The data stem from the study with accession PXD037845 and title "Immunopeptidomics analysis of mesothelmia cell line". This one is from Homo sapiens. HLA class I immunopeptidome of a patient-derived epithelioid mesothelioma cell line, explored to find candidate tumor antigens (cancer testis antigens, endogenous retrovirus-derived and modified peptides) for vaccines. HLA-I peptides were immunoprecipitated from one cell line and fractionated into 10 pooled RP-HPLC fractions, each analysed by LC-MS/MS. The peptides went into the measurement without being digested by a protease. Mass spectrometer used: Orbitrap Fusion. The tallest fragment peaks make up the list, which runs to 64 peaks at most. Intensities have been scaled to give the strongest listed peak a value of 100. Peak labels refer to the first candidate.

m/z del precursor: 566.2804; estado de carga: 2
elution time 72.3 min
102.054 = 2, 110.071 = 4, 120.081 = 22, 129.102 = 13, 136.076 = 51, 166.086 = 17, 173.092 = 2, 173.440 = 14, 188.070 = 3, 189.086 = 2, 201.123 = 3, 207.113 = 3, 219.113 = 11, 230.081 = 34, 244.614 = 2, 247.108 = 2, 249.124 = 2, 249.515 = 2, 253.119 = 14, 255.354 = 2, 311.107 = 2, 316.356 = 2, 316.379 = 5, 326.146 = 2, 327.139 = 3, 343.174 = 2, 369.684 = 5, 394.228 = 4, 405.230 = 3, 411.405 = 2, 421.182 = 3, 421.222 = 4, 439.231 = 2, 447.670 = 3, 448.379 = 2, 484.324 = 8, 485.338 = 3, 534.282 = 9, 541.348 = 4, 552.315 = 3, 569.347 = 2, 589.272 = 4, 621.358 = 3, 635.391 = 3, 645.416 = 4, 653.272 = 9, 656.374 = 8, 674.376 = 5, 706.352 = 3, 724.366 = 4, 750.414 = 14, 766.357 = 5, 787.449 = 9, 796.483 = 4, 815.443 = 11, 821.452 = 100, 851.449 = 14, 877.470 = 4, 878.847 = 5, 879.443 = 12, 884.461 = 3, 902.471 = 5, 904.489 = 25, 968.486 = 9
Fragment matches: 166.086 y1; 253.119 y2; 635.391 y5; 750.414 y6; 821.452 y7; 968.486 y8; 311.107 b2; 653.272 b5; 327.139 b5 2+; 766.357 b6; 879.443 b7; 904.489 y8-CH4SO; 247.108 b2-CH4SO; 589.272 b5-CH4SO; 815.443 b7-CH4SO; 902.471 b8-CH4SO; 851.449 a7; 534.282 prec-CH4SO 2+; 201.123 LS internal; 343.174 ADR internal; 120.081 Imm-F; 136.076 Imm-Y
Interpretation: YM[+15.9949]ADRLLSF
Confidence: 99%
Alternatives: none close
PTMs: oxidation on M2 | Calculated mass: 1130.5430 Da | Mass error: +2.8 ppm | Intensity explained: 62% | From protein: Cullin-9 (CUL9, Q8IWT3)